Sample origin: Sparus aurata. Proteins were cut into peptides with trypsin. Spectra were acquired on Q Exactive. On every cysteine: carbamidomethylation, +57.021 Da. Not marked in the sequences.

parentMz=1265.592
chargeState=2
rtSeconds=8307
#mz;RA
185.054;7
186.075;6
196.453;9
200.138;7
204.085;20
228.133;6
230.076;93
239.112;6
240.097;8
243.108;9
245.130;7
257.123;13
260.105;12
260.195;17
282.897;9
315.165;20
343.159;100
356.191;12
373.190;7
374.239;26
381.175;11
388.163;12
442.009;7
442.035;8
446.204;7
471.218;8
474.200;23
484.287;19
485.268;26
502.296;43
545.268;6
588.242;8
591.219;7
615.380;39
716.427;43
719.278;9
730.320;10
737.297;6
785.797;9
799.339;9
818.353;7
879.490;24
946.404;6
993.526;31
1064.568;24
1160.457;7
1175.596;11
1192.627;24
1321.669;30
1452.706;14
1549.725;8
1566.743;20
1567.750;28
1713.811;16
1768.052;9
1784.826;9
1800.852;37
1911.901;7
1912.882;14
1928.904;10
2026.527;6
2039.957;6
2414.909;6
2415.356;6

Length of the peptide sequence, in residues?
The peptide has 21 residues.

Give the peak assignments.
260.195 y_2+; 374.239 y_3+; 502.296 y_4+; 615.380 y_5+; 716.427 y_6+; 879.490 y_7+; 993.526 y_8+; 1064.568 y_9+; 1192.627 y_10+; 1321.669 y_11+; 1452.706 y_12+; 1566.743 y_13+; 1713.811 y_14+; 1800.852 y_15+; 1928.904 y_16+; 230.076 b_2+; 343.159 b_3+; 474.200 b_4+; 730.320 b_6+; 484.287 y_4-H2O+; 485.268 y_4-NH3+; 1175.596 y_10-NH3+; 1549.725 y_13-NH3+; 799.339 b_7-H2O+; 946.404 b_8-H2O+; 315.165 a_3+; 446.204 a_4+; 200.138 int(NL-CO); 228.133 int(NL); 243.108 int(QN); 245.130 int(LM); 257.123 int(QQ); 260.105 int(MQ); 356.191 int(IQN); 373.190 int(LMQ); 388.163 int(MQQ); 1567.750 y_13+ isotope

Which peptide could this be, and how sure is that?
DNLMQQSFNMEQANYTIQNLK, near certain, 99%

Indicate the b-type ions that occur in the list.
b2, b3, b4 and b6.